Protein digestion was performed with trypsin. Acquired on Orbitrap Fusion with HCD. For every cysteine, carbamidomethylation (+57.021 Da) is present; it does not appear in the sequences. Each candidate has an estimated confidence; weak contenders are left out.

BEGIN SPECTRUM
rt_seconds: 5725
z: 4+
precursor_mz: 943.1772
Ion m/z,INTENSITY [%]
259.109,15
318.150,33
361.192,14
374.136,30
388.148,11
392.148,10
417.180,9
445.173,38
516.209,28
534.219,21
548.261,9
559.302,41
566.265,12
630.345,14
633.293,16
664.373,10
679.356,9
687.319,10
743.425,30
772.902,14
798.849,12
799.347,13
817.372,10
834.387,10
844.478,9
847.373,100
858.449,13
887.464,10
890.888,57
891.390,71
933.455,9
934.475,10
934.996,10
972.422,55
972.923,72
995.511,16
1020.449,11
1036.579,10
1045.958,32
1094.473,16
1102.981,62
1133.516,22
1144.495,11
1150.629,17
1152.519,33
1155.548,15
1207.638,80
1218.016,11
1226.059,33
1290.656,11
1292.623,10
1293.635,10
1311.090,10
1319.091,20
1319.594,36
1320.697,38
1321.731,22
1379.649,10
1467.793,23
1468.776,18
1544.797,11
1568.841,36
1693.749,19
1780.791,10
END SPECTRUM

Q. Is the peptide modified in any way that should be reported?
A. No reportable modification.

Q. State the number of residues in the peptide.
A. It has 32 residues.

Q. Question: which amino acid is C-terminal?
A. R, that is, arginine.

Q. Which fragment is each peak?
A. y4 (559.30), y5 (630.35), y6 (743.43), y7 (858.45), y8 (995.51), y9 (1155.55), y10 (1292.62), y11 (1379.65), y13²⁺ (798.85), y14 (1693.75), y14²⁺ (847.37), y15 (1780.79), y15²⁺ (890.89), y16²⁺ (972.42), y17²⁺ (1045.96), y18²⁺ (1102.98), y19²⁺ (1152.52), y20²⁺ (1226.06), y21²⁺ (1319.09), b3 (392.15), b5 (534.22), b6 (633.29), b9 (891.39), b10 (1020.45), b11 (1133.52), b12 (1319.59), y18-NH3²⁺ (1094.47), b2-H2O (259.11), b3-H2O (374.14), b4-H2O (445.17), b5-H2O (516.21), FVN internal (361.19), NSGE internal (388.15), y13²⁺ iso1 (799.35), y16²⁺ iso1 (972.92), y10 iso1 (1293.64)

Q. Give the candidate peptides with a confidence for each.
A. EFDAAVNSGELWFVNFYSPGCSHCHDLAPTWR
Probability: 99%

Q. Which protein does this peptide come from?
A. DnaJ homolog subfamily C member 10 (DNAJC10, Q8IXB1), residues 138 to 169.

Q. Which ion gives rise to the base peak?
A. The peak at m/z 847.373 is y14²⁺: the last 14 residues (PGCSHCHDLAPTWR), charge 2+.

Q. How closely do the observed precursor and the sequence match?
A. The calculated m/z comes out at 943.1701, for an error of +7.5 ppm.

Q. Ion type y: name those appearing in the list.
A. y4, y5, y6, y7, y8, y9, y10, y11, y13, y14, y15, y16, y17, y18, y19, y20 and y21.